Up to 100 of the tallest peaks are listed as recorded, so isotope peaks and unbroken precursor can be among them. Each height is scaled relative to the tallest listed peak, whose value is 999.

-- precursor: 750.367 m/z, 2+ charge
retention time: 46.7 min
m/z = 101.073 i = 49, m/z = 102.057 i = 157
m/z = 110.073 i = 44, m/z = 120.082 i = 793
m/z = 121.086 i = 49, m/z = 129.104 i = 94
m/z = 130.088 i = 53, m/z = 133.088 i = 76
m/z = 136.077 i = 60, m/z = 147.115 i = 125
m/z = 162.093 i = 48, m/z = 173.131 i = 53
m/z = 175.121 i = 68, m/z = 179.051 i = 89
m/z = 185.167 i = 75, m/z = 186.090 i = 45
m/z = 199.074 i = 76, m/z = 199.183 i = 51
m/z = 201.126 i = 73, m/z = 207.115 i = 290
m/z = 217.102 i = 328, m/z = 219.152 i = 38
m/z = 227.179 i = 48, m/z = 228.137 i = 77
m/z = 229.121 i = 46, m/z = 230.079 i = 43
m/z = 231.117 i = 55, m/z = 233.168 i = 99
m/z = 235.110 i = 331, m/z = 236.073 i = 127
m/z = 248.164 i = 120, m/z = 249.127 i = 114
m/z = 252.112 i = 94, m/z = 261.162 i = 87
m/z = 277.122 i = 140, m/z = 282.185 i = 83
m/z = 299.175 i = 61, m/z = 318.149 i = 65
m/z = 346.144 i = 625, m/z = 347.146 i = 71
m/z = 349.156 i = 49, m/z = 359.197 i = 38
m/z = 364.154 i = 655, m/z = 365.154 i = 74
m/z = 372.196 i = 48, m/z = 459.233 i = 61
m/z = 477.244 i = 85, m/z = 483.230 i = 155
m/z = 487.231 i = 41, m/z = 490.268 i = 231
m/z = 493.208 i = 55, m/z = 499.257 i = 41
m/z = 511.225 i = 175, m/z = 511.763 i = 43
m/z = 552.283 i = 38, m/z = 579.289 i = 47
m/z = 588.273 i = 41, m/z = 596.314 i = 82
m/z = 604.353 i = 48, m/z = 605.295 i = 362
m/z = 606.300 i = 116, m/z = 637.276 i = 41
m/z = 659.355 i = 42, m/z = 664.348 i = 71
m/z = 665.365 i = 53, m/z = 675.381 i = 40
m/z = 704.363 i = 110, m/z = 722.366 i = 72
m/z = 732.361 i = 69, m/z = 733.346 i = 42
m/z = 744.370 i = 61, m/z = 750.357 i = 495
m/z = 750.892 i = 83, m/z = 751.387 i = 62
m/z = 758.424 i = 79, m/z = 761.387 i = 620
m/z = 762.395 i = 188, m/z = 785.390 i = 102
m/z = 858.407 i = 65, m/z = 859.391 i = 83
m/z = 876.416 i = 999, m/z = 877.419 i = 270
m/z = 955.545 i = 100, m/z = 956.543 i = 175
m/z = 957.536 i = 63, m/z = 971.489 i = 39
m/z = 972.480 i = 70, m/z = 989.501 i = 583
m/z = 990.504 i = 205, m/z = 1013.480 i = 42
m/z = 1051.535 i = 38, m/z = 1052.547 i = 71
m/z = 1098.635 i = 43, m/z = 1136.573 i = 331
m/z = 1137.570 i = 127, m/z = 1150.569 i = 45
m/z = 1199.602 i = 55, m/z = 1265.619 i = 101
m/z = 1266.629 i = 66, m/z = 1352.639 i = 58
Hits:
  FSEFLDGVDNQTK (confidence 0.99)
Mods: none; Elemental formula: C66H98N16O24; Calculated monoisotopic mass: 1498.6940 Da; Intensity explained: 71%; Backbone bonds with an ion: 11 of 12; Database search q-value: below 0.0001; Order not shown by the fragments: N10-Q11
Peak labels: 101.073 imm Q, 102.057 imm E, 120.082 imm F, 121.086 imm F 13C, 129.104 y1-H2O, 130.088 y1-NH3, 147.115 y1, 201.126 LD-CO internal, 207.115 a2, 217.102 b2-H2O, 229.121 LD internal, 230.079 DN internal, 233.168 FL-CO internal, 235.110 b2, 248.164 y2, 249.127 EF-CO internal, 261.162 FL internal, 277.122 EF internal, 346.144 b3-H2O, 347.146 b3-H2O 13C, 359.197 y3-NH3, 364.154 b3, 365.154 b3 13C, 372.196 y7-H2O++, 483.230 a4, 490.268 y4, 511.225 b4, 588.273 y5-NH3, 605.295 y5, 606.300 y5 13C, 704.363 y6, 761.387 y7, 762.395 y7 13C, 858.407 y8-H2O, 859.391 y8-NH3, 876.416 y8, 877.419 y8 13C, 971.489 y9-H2O, 972.480 y9-NH3, 989.501 y9, 990.504 y9 13C, 1136.573 y10, 1137.570 y10 13C, 1265.619 y11, 1266.629 y11 13C, 1352.639 y12

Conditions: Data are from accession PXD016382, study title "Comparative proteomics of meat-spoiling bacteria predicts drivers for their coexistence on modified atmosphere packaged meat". Recorded for this sample: material: bacterial cells; medium: meat simulation medium; time: exponential growth phase. Protease: trypsin. Instrument = Q Exactive HF-X; fragmentation = HCD.